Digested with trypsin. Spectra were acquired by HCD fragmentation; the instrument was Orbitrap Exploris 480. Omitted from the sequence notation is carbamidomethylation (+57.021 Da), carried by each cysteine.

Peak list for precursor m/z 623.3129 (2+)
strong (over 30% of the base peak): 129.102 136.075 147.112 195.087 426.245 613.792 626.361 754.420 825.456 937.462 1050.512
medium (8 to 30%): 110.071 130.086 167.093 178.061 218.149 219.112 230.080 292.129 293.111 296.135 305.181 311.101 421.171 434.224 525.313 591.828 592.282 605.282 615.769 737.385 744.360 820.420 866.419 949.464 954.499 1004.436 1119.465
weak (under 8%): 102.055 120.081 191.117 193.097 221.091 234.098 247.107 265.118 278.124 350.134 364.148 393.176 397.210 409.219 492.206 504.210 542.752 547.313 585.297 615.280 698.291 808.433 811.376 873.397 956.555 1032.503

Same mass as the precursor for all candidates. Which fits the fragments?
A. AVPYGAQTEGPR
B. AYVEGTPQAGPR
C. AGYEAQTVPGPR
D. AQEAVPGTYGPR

Choose C, AGYEAQTVPGPR.

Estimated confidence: 99%
Assignments:
426.245,y4
525.313,y5
626.361,y6
754.420,y7
825.456,y8
954.499,y9
292.129,b3
421.171,b4
492.206,b5
409.219,y4-NH3
737.385,y7-NH3
808.433,y8-NH3
393.176,a4
193.097,internal GY-CO
221.091,internal GY
265.118,internal YE-CO
293.111,internal YE
350.134,internal GYE
364.148,internal YEA
102.055,E immonium
136.075,Y immonium
Further peaks fit a co-eluting peptide: KDMEAFESYK (2+, m/z 624.28): y1 147.112, y3 397.210, b4 504.210, y6 744.360, y7 873.397, y8 1004.436, y9 1119.465